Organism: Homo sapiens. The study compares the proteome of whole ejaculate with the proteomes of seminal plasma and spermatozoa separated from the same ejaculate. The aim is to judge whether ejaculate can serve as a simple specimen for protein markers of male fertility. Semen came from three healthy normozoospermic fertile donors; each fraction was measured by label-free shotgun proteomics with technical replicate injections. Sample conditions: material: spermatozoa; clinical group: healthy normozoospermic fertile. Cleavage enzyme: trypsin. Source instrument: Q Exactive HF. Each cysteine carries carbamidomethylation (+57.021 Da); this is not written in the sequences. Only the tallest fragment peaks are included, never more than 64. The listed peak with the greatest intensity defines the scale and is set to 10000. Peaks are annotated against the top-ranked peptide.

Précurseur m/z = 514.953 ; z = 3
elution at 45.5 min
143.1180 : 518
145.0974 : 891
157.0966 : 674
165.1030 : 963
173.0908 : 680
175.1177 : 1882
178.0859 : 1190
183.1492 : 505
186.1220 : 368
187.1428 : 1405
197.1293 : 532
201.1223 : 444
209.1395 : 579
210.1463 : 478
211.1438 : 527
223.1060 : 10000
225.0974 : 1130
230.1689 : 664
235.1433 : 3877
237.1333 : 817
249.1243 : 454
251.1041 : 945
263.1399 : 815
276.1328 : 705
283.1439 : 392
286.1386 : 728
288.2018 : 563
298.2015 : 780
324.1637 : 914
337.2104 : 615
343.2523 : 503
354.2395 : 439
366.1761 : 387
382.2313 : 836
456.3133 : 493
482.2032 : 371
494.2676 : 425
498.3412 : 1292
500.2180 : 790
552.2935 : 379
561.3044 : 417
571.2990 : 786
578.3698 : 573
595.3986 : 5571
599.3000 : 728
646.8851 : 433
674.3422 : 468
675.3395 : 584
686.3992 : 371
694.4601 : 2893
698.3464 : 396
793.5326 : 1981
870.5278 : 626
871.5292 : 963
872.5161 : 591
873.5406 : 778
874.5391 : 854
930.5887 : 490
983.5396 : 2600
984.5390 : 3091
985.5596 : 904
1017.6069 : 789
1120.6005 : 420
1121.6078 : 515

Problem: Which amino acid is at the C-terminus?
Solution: Arginine, written R.

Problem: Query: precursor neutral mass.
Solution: Mass (neutral) 1541.837 Da, computed as (m/z − 1.00728) × 3.

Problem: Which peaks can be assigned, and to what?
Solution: [(175.1177, "y1 +R"), (288.2018, "y2 +L"), (498.3412, "y4 +PL"), (595.3986, "y5 +P"), (298.2015, "y5^2+"), (694.4601, "y6 +V"), (793.5326, "y7 +V"), (930.5887, "y8 +H"), (1017.6069, "y9 +S"), (646.8851, "y11^2+ +FQ"), (251.1041, "b2 +SY"), (578.3698, "y5-NH3"), (223.1060, "a2"), (183.1492, "internal PL-CO"), (197.1293, "internal VP"), (209.1395, "internal HV-CO"), (211.1438, "internal PL"), (225.0974, "internal SH"), (237.1333, "internal HV"), (276.1328, "internal FQ")]

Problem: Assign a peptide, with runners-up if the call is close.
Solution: SYFQSHVVPPLLR - very strong

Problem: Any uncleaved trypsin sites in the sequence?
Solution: The peptide contains none.

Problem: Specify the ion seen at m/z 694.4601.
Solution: What appears at m/z 694.4601 is y6, namely the last 6 residues (VPPLLR), charge 1+.

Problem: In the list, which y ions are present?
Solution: y1, y2, y4, y5, y6, y7, y8, y9 and y11.

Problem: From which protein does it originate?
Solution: Sperm microtubule associated protein 1 (SPMAP1, A8MV24), residues 53 to 65.